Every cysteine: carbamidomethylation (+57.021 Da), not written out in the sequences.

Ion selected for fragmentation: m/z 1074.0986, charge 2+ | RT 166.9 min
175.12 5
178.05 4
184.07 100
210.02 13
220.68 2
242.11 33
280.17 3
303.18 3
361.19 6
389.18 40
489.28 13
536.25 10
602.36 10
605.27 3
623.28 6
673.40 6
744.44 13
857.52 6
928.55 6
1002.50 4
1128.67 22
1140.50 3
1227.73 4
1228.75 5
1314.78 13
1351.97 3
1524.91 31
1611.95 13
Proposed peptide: (+27.99)-NVFFSPLSVSLALAALSVGAR, very likely
Monoisotopic mass: 2146.1786 Da
Cleavages seen: 15 of 20
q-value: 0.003
From protein: Thyroxine-binding globulin (LOC106580072, A0A1S3NL72)
Location: 93-113
Species: Salmo salar
Observed mass: 2146.183 Da
Order not fixed by the main ion series: N1-V2, P6-L7, S10-L11, S17-V18, G19-A20
Annotation:
175.12 y1
242.11 b2
303.18 y3
361.19 a3
389.18 b3
489.28 y5
536.25 b4
602.36 y6
605.27 b5-H2O
623.28 b5
673.40 y7
744.44 y8
857.52 y9
928.55 y10
1002.50 b9-NH3
1128.67 y12
1227.73 y13
1314.78 y14
1524.91 y16
1611.95 y17

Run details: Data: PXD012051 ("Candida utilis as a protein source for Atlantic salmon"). The biological material was derived from Salmo salar. Sample details: material: blood plasma. The digestion used trypsin. The data come from Q Exactive.